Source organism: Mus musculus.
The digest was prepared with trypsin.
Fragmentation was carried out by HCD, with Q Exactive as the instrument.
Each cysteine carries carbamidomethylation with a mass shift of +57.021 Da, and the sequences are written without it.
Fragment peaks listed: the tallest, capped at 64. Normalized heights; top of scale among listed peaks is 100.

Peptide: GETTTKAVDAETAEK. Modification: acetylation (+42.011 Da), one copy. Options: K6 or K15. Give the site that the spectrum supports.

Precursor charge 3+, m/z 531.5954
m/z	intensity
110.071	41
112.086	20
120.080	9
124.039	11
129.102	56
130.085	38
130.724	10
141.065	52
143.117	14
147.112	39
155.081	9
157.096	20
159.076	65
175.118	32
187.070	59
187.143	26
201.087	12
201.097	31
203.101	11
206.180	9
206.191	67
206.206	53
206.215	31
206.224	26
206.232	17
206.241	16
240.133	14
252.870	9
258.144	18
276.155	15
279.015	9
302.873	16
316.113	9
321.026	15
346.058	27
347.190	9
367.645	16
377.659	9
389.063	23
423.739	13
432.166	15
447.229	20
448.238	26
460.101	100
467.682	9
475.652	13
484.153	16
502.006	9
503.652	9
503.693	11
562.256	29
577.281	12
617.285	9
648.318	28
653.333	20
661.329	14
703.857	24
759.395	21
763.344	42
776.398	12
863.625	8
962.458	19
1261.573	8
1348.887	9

The signal assigned to y1 at 147.112, y6 at 648.318 and y7 at 763.344 is compatible with K6 and not with K15. Answer: K6 (GETTTK[Acetyl]AVDAETAEK).

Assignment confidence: very likely
Fragment ions:
129.102 → y1-H2O
130.085 → y1-NH3
143.117 → imm(K(ac))
147.112 → y1
159.076 → a2
187.070 → b2
258.144 → y2-H2O
276.155 → y2
316.113 → int DAE
347.190 → y3
448.238 → y4
577.281 → y5
648.318 → y6
653.333 → y12 2+
703.857 → y13 2+
763.344 → y7